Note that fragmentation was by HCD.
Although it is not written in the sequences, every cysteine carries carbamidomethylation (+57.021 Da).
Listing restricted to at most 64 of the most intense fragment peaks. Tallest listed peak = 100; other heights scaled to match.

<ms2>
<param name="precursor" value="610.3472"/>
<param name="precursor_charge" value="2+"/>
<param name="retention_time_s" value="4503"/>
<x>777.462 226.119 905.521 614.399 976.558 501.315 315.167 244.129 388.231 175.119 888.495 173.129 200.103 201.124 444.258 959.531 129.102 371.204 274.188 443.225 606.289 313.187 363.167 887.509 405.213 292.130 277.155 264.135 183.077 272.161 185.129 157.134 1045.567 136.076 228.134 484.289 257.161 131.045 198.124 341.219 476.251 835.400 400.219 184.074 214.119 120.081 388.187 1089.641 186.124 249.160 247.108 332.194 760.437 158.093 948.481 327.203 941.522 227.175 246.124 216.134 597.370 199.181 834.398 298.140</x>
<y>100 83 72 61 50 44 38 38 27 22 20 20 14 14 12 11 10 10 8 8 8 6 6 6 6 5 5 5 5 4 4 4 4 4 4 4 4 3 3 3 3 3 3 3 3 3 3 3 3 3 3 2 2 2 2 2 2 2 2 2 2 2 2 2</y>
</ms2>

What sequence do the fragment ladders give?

Converting the precursor at m/z 610.3472 (2+) to neutral mass gives 1218.680 Da.

y-ion ladder, read starting at the C-terminus, from H2O plus a proton (19.018):
y1 175.119: +156.101 = R
y2 274.188: +99.069 = V
y3 388.231: +114.043 = N
y4 501.315: +113.084 = L/I
y5 614.399: +113.084 = L/I
y6 777.462: +163.063 = Y
y7 905.521: +128.059 = Q
y8 976.558: +71.037 = A
y9 1089.641: +113.083 = L/I
From the final y ion to the full peptide (MH+): 130.05 = S with the terminal +43.01

For the b series, read from the N-terminus and start from a proton (1.007):
b1 131.045: +130.038 = S with the terminal +43.01
b2 244.129: +113.084 = L/I
b3 315.167: +71.038 = A
b4 443.225: +128.058 = Q
b5 606.289: +163.064 = Y
b? 1045.567: +439.278 = a gap (residues unknown)
Remainder from the last b ion to MH+ minus water: 156.11 = R

Spectrum assigned to [+43.0058]-SLAQYLINVR (calc. 1218.672 Da). These steps cannot tell L from I.

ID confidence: near certain, 99%
Annotation:
  131.045 b(1)
  136.076 imm. Y
  157.134 internal LA-CO
  158.093 y(1)-NH3
  175.119 y(1)
  185.129 internal LA
  186.124 internal NV-CO
  199.181 internal LI-CO
  200.103 internal AQ
  214.119 internal NV
  216.134 a(2)
  226.119 b(2)-H2O
  227.175 internal LI
  228.134 internal IN
  244.129 b(2)
  249.160 internal YL-CO
  257.161 y(2)-NH3
  264.135 internal QY-CO
  274.188 y(2)
  277.155 internal YL
  292.130 internal QY
  313.187 internal LAQ
  315.167 b(3)
  327.203 internal INV
  341.219 internal LIN
  363.167 internal AQY
  371.204 y(3)-NH3
  388.231 y(3)
  405.213 internal QYL
  443.225 b(4)
  476.251 internal LAQY
  484.289 y(4)-NH3
  501.315 y(4)
  597.370 y(5)-NH3
  606.289 b(5)
  614.399 y(5)
  760.437 y(6)-NH3
  777.462 y(6)
  888.495 y(7)-NH3
  905.521 y(7)
  959.531 y(8)-NH3
  976.558 y(8)
  1045.567 b(9)
  1089.641 y(9)